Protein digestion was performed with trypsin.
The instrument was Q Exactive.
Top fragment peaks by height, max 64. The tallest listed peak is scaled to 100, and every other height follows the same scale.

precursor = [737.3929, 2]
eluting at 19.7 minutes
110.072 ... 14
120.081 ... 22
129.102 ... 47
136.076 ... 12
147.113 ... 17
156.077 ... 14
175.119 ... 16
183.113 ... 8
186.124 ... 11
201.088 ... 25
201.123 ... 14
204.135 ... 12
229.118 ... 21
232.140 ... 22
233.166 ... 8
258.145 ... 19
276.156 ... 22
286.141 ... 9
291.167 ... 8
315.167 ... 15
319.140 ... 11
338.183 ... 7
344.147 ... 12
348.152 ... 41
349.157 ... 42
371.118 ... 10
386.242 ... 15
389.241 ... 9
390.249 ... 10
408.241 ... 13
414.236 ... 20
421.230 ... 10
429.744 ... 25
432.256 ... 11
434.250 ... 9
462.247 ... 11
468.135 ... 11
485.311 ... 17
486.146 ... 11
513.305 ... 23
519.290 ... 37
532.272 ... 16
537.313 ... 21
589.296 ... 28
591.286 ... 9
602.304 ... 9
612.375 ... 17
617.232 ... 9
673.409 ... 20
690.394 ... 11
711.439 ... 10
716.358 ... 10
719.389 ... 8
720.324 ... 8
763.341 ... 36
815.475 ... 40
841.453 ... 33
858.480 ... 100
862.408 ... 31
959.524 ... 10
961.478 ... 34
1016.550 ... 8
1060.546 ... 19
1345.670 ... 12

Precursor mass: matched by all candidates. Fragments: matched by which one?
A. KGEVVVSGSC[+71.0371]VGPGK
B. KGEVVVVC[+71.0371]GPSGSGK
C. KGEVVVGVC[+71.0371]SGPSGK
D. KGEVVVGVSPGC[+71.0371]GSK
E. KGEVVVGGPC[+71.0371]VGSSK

Answer: B, KGEVVVVC[+71.0371]GPSGSGK. Matched fragment ions of the b and y series: 11 for A, 16 for B, 13 for C, 11 for D and 10 for E.

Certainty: 0.99
Annotated peaks:
129.102	y1-H2O
147.113	y1
186.124	b2
204.135	y2
286.141	int GEV
291.167	y3
315.167	b3
386.242	a4
414.236	b4
485.311	a5
513.305	b5
532.272	y6
589.296	y7
612.375	b6
711.439	b7
763.341	y8
862.408	y9
961.478	y10
1060.546	y11
1345.670	y14